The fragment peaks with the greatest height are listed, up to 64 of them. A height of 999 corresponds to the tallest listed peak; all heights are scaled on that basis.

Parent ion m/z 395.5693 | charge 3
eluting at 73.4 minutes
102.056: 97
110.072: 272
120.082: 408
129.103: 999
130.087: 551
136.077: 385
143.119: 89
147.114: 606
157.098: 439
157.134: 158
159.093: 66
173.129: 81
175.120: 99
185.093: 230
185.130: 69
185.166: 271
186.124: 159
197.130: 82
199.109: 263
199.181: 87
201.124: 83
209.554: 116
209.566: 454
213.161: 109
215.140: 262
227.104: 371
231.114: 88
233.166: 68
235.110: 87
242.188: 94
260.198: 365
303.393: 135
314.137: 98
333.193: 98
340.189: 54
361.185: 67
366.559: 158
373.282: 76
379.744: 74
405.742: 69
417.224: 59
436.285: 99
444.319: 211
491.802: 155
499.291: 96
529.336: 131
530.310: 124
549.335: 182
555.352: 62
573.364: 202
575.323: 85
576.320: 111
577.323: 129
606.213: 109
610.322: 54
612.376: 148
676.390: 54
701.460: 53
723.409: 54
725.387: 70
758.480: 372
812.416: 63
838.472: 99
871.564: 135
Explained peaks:
102.056 → immonium E
129.103 → y1-H2O
130.087 → y1-NH3
147.114 → y1
157.098 → a2
185.093 → b2
242.188 → y2-H2O
260.198 → y2
314.137 → b3
340.189 → internal PEI
366.559 → y10³⁺
373.282 → y3
379.744 → y7²⁺
436.285 → y8²⁺
444.319 → y4
491.802 → y9-H2O²⁺
549.335 → y10²⁺
555.352 → y5-H2O
573.364 → y5
701.460 → y6
758.480 → y7
812.416 → b8
871.564 → y8
ID: SPEIGKEAILK
Confidence: very strong
Formula: C53H93N13O17
Theoretical neutral mass: 1183.6812 Da
Precursor mass error: +4.1 ppm
Matched intensity: 48%
Bond coverage: 10 of 10
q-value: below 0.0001
Neutral mass: 1183.686 Da
Stretches of unproven order: none

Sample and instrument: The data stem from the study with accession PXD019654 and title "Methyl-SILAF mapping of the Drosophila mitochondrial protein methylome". Sample origin: Drosophila melanogaster. Cleaved with trypsin. For these spectra the fragmentation method was HCD.